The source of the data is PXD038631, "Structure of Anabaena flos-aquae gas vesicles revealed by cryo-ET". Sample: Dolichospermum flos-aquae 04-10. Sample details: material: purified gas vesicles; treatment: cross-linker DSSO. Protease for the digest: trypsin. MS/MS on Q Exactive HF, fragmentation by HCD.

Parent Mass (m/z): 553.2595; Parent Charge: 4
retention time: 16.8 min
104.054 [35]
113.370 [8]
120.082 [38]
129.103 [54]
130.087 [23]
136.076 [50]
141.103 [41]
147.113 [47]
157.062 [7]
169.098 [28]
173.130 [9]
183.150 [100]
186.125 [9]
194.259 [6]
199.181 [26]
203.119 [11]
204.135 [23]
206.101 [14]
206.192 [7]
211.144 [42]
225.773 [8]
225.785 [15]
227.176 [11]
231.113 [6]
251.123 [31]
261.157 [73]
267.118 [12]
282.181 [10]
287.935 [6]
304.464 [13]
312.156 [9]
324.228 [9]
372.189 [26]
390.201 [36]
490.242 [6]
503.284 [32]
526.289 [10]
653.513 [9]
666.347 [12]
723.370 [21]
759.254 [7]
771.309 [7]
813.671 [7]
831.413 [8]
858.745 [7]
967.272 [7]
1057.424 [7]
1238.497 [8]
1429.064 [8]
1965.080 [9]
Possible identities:
1. SAYPGQITSNM[+15.9949]FCAGYLEGGK [60%]
2. SAYP[+15.9949]GQITSNMFCAGYLEGGK [25%]
The site of the modification is ambiguous.
Protein: Serine protease 1 (PRSS1, P00760)
Protein positions: 173-193
Fragment matches, assuming the first:
104.054 [35] [M immonium]
113.370 [8] [n/a]
120.082 [38] [F immonium]
129.103 [54] [y1-H2O]
130.087 [23] [y1-NH3]
136.076 [50] [Y immonium]
141.103 [41] [n/a]
147.113 [47] [y1]
157.062 [7] [n/a]
169.098 [28] [n/a]
173.130 [9] [n/a]
183.150 [100] [n/a]
186.125 [9] [y2-H2O]
194.259 [6] [n/a]
199.181 [26] [n/a]
203.119 [11] [n/a]
204.135 [23] [y2]
206.101 [14] [n/a]
206.192 [7] [n/a]
211.144 [42] [n/a]
225.773 [8] [n/a]
225.785 [15] [n/a]
227.176 [11] [n/a]
231.113 [6] [n/a]
251.123 [31] [n/a]
261.157 [73] [y3]
267.118 [12] [n/a]
282.181 [10] [n/a]
287.935 [6] [n/a]
304.464 [13] [n/a]
312.156 [9] [n/a]
324.228 [9] [n/a]
372.189 [26] [y4-H2O]
390.201 [36] [y4]
490.242 [6] [n/a]
503.284 [32] [y5]
526.289 [10] [n/a]
653.513 [9] [n/a]
666.347 [12] [y6]
723.370 [21] [y7]
759.254 [7] [n/a]
771.309 [7] [n/a]
813.671 [7] [n/a]
831.413 [8] [n/a]
858.745 [7] [n/a]
967.272 [7] [n/a]
1057.424 [7] [n/a]
1238.497 [8] [n/a]
1429.064 [8] [n/a]
1965.080 [9] [n/a]